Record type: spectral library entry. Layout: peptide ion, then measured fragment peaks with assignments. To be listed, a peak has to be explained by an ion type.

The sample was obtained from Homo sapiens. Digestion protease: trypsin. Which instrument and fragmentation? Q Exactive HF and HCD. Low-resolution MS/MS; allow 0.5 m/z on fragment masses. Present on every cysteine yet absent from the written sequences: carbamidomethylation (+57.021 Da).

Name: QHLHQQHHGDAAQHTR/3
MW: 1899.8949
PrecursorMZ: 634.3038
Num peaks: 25
175.14 144 y1
248.08 276 b2-H2O
249.07 630 b2-NH3
266.15 218 b2
396.21 86 y3-NH3
496.83 518 y9++
565.39 114 y10++
612.35 122 y5
627.33 117 b5-NH3
628.47 396 prec-H2O+++
629.11 460 y11++
683.36 339 y6
693.34 102 y12++
762.00 435 y13++
798.43 215 y7
818.59 367 y14++
838.41 93 y8-NH3
855.40 999 y8
856.36 280 y8 13C
891.43 154 b7-H2O
892.45 214 b7-NH3
992.43 337 y9
993.58 153 y9 13C
1129.55 140 y10
1130.55 83 y10 13C
Estimated confidence: almost certain, 99%

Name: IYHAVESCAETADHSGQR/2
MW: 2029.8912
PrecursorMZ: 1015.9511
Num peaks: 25
136.11 85 imm. Y
175.19 76 y1
303.24 57 y2
396.25 152 b3-H2O
414.23 927 b3
415.23 154 b3 13C
447.30 138 y4
457.27 104 a4
485.29 315 b4
566.34 92 b5-H2O or y5-H2O
584.29 999 y5
585.38 307 y5 13C
713.37 91 b6
782.34 218 b7-H2O
783.32 58 b7-H2O 13C
854.37 68 y8-NH3
871.38 166 y8
872.41 86 y8 13C
878.13 76 y16++
1071.51 133 y10
1231.67 111 y11
1232.63 73 y11 13C
1318.63 266 y12
1319.61 249 y12 13C
1447.67 288 b13 or y13
Estimated confidence: almost certain, 99%